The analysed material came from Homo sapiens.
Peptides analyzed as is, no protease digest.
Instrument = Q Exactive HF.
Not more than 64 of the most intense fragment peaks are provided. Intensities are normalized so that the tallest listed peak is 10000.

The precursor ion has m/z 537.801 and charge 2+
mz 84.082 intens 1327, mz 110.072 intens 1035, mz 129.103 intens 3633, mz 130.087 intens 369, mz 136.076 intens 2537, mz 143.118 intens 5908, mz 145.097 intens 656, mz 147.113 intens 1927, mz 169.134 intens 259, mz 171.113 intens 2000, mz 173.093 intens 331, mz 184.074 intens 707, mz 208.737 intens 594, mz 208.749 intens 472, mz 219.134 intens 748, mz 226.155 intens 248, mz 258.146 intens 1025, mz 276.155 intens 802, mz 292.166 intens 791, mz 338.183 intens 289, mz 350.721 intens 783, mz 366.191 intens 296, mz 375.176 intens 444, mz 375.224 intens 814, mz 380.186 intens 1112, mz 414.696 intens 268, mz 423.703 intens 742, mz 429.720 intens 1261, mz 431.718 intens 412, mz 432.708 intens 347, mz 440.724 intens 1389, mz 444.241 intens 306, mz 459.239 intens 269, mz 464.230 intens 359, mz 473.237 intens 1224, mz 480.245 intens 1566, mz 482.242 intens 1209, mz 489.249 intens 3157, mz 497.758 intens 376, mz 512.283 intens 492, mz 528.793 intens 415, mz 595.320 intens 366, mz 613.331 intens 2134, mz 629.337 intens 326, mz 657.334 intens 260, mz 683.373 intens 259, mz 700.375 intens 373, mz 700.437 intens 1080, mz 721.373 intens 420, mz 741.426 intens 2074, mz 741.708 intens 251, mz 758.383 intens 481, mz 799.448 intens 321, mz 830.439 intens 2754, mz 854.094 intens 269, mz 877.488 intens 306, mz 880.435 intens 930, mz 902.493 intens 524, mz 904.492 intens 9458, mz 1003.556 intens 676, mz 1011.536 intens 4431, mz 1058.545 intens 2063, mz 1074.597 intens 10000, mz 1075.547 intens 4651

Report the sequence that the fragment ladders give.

The precursor ion (m/z 537.801, charge 2+) has a neutral mass of 1073.587 Da.

The y series is read from the C-terminus and starts from water plus a proton (19.018):
y1 147.113: +128.095 = K
y2 276.155: +129.042 = E
y3 375.224: +99.069 = V
y4 512.283: +137.059 = H
y5 613.331: +101.048 = T
y6 741.426: +128.095 = K
y7 904.492: +163.066 = Y
y8 1003.556: +99.064 = V
How far from the last y ion to MH+? 71.04 = A

Start at 1.007 (a proton) and follow the b series from the N-terminus:
b2 171.113: +170.106 = a gap that could be A + V, or G + L/I
b(n) 700.375: +529.262 = an open gap
b(n) 799.448: +99.073 = V
From the final b ion to the full peptide (MH+, water subtracted): 257.14 = a gap that could be A + W, or E + K, or R + T

Match = AVYKTHVEK, mass (calc.) = 1073.587 Da.

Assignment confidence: confident
Peak labels: 84.082 imm(K-NH3), 110.072 imm(H), 129.103 y1-H2O, 130.087 y1-NH3, 136.076 imm(Y), 143.118 a2, 147.113 y1, 171.113 b2, 258.146 y2-H2O, 276.155 y2, 338.183 int. THV, 375.224 y3, 512.283 y4, 528.793 p-H2O^2, 595.320 y5-H2O, 613.331 y5, 700.375 b6, 741.426 y6, 799.448 b7, 904.492 y7, 1003.556 y8, 1074.597 p